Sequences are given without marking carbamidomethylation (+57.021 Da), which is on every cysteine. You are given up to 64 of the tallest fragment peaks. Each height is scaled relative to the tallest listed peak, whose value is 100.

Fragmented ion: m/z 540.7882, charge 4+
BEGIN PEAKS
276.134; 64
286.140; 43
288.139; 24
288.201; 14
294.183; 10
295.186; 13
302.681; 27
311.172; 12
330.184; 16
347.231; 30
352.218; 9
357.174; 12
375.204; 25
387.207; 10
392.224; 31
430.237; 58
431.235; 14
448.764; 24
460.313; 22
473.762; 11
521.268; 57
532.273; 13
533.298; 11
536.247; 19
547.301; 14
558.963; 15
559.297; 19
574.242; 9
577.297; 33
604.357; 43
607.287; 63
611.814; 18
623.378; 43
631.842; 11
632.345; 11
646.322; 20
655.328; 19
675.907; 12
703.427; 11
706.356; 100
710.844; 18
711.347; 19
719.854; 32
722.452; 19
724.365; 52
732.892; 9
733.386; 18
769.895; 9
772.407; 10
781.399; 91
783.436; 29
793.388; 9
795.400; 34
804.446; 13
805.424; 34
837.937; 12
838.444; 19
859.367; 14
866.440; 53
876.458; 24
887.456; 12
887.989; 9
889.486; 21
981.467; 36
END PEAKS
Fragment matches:
y5 604.357
y5^2+ 302.681
y6 703.427
y6^2+ 352.218
y8 889.486
y11^2+ 631.842
y14^2+ 781.399
y14^3+ 521.268
y15^2+ 837.937
y15^3+ 558.963
b3 288.139
b4 387.207
b8 783.436
y13-NH3^2+ 724.365
b15-H2O^2+ 769.895
int. VAD 286.140
int. VMV 330.184
y15^3+ M+1 559.297
y11^2+ M+1 632.345
y15^2+ M+1 838.444
Top candidate: GVMVVLPSDHHVADVPGFKR
Certainty: probable
Formula: C97H154N28O26S
Backbone bonds with an ion: 9 of 19
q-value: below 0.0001
Source protein: mannose-1-phosphate guanylyltransferase (MXAN_6501, Q1CY99)
Residues: 105-124
Taxon: Myxococcus xanthus
Precursor neutral mass: 2159.124 Da

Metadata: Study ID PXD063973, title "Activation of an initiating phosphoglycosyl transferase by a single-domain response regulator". The specimen is from Myxococcus xanthus DK 1622. Conditions of this sample: strain: DK1622 background; material: cells. The digesting enzyme was trypsin. MS2 spectra: HCD, acquired on Orbitrap Exploris 480.